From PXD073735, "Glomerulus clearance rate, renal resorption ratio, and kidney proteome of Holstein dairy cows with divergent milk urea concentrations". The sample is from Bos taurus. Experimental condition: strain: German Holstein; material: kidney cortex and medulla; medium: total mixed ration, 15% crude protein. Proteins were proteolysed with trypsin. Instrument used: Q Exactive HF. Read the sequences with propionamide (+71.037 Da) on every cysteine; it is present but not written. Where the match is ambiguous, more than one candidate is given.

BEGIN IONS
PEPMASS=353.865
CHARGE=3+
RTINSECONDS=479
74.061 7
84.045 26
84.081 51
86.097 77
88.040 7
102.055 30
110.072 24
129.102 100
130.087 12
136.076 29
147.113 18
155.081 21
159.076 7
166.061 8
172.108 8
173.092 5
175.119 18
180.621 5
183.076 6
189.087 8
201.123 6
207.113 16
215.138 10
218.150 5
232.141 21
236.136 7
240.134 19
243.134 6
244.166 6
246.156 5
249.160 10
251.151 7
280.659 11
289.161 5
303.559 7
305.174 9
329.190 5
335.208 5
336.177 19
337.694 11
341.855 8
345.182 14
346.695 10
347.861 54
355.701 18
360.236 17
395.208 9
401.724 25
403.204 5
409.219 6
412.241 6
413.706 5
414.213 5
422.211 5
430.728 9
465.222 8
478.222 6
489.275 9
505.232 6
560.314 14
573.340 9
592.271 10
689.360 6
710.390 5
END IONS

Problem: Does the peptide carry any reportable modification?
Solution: The answer is no.

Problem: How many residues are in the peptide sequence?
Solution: 9 amino acid residues.

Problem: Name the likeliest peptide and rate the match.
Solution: EKIEAEKGR - 0.99

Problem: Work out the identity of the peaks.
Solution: Imm-E-H2O (84.045); Imm-K-NH3 (84.081); Imm-L/I (86.097); a1 (102.055); y3-NH3^2+ (172.108); y1 (175.119); y3^2+ (180.621); y2 (232.141); y4-H2O^2+ (236.136); b2-H2O (240.134); y5^2+ (280.659); y6-H2O^2+ (336.177); y6^2+ (345.182); p-H2O^3+ (347.861); y3 (360.236); y7^2+ (401.724); y4 (489.275); y5 (560.314); y6 (689.360)

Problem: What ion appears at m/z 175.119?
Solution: The peak at m/z 175.119 is assigned to y1, which represents the last residue (R), charge 1+.

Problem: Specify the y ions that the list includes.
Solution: y1, y2, y3, y4, y5, y6 and y7.

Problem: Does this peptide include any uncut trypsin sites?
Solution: Yes; the enzyme missed 2, after K2 and K7.

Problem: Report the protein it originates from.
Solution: UV excision repair protein RAD23 homolog A (RAD23A, A3KMV2), residues 30 to 38.